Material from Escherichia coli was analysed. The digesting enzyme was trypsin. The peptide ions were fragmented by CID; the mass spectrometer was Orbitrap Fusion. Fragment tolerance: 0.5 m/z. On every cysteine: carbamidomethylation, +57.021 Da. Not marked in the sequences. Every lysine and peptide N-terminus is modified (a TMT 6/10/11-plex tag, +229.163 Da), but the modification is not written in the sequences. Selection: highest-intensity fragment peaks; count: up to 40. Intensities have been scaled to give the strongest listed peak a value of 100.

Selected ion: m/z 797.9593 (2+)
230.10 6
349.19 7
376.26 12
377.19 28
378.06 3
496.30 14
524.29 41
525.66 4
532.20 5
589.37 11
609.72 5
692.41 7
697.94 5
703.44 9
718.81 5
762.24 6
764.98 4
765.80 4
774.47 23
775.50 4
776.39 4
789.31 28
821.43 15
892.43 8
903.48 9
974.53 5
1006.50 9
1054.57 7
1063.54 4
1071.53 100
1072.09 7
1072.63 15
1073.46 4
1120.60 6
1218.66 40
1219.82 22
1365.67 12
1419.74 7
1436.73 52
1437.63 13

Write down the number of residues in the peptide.
Length: 11 residues.

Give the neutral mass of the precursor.
1593.904 Da, calculated as (m/z − 1.00728) × 2.

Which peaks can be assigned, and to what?
y1 +K at 376.26 | y4 +GGV at 589.37 | y5 +N at 703.44 | y6 +A at 774.47 | y7 +E at 903.48 | y8 +A at 974.53 | y9 +P at 1071.53 | y10 +F at 1218.66 | y10(2+) at 609.72 | b1 +F at 377.19 | b2 +F at 524.29 | b4 +PA at 692.41 | b5 +E at 821.43 | b6 +A at 892.43 | b7 +N at 1006.50 | b8 +G at 1063.54 | b9 +G at 1120.60 | y9-17 at 1054.57 | a1 at 349.19 | a2 at 496.30 | b1 M+1 at 378.06 | y6 M+1 at 775.50 | y10 M+1 at 1219.82

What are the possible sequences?
FFPAEANGGVK
ID confidence: 99%

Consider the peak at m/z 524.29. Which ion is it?
The peak at m/z 524.29 is the ion b2, which here means the first 2 residues (FF), charge 1+.

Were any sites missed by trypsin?
Zero.